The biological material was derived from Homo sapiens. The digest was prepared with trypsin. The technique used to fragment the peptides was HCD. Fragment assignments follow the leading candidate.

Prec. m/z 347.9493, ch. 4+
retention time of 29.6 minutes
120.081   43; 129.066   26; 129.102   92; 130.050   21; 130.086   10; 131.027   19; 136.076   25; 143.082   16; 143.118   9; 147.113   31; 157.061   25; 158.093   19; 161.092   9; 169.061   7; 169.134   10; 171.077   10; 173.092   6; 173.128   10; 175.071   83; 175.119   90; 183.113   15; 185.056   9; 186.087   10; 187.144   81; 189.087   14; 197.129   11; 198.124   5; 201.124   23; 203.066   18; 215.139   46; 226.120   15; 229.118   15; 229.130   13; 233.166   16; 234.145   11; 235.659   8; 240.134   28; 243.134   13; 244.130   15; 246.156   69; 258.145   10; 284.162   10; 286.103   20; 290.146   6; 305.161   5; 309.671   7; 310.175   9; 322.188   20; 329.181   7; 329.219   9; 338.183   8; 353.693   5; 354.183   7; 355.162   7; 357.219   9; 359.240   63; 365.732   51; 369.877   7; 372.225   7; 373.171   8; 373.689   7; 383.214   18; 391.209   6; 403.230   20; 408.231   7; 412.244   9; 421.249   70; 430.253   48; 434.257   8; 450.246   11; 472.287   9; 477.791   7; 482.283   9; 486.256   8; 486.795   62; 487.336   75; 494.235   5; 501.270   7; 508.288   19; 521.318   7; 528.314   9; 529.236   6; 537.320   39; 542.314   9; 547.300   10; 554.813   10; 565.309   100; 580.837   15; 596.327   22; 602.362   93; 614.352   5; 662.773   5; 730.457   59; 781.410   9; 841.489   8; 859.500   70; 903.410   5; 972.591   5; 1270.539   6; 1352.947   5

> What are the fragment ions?
158.093 = y1-NH3 | 161.092 = internal ST-CO | 171.077 = internal ST-H2O | 175.071 = internal DS-CO | 175.119 = y1 | 185.056 = internal DS-H2O | 187.144 = internal TL-CO | 189.087 = internal ST | 197.129 = internal TL-H2O | 201.124 = a2 | 203.066 = internal DS | 215.139 = internal TL | 229.118 = b2 | 229.130 = y2-NH3 | 235.659 = y4-NH3 2+ | 240.134 = internal EK-H2O | 243.134 = internal LE | 244.130 = internal KD | 246.156 = y2 | 258.145 = internal EK | 355.162 = internal EKD-H2O | 357.219 = y6-NH3 2+ | 359.240 = y3 | 365.732 = y6 2+ | 372.225 = internal KDK | 373.171 = internal EKD | 421.249 = y7-H2O 2+ | 430.253 = y7 2+ | 477.791 = y8-H2O 2+ | 486.256 = internal LEKD | 486.795 = y8 2+ | 487.336 = y4 | 501.270 = internal EKDK | 528.314 = y9-H2O 2+ | 537.320 = y9 2+ | 580.837 = y10 2+ | 602.362 = y5 | 730.457 = y6 | 841.489 = y7-H2O | 859.500 = y7 | 972.591 = y8

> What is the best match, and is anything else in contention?
LDSTLEKDKLAR
How sure: firm

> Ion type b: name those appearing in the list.
b2.

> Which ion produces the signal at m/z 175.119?
It is y1 at m/z 175.119: the last residue (R), charge 1+.

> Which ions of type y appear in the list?
y1, y2, y3, y4, y5, y6, y7, y8, y9 and y10.

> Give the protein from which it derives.
Mitochondrial inner membrane m-AAA protease component AFG3L2 (AFG3L2, Q9Y4W6), residues 496 to 507.